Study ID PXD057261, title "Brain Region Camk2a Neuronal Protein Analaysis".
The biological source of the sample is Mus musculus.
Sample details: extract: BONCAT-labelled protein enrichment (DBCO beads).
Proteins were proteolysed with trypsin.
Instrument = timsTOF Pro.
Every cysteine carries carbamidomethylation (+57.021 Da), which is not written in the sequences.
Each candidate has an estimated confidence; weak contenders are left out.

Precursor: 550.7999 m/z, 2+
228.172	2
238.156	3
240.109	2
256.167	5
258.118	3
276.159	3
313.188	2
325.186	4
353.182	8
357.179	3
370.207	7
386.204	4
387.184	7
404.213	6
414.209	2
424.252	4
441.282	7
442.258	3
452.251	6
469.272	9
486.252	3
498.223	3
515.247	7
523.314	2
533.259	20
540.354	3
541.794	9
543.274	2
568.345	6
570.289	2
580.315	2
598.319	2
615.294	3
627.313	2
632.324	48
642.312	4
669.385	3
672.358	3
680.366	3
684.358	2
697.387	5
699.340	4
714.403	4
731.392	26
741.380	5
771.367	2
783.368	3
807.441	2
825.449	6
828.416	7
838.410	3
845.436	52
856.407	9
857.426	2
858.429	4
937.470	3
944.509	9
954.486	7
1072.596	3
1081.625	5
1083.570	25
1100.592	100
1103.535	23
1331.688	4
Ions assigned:
228.17: a2
238.16: b2-H2O
256.17: b2
276.16: y2
313.19: VNV internal
353.18: b3-NH3
357.18: VEQ internal
370.21: b3
386.20: y3-H2O
387.18: y3-NH3
404.21: y3
414.21: y7-H2O(2+)
441.28: a4
452.25: b4-NH3
469.27: b4
515.25: y4-H2O
533.26: y4
540.35: a5
541.79: precursor-H2O(2+)
568.35: b5
615.29: y5-NH3
632.32: y5
680.37: b6-NH3
697.39: b6
731.39: y6
807.44: b7-H2O
825.45: b7
828.42: y7-NH3
845.44: y7
937.47: b8-NH3
944.51: y8
954.49: b8
1100.59: precursor
Hits:
#1 (+27.99)-KVNVVEQEK [0.90]
Modifications: formylation on the N-terminus | Formula: C47H81N13O17 | Calculated monoisotopic mass: 1099.5873 Da | Intensity explained: 73% | Bond coverage: 8 of 8 | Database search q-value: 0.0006 | Residues whose order the peaks leave open: none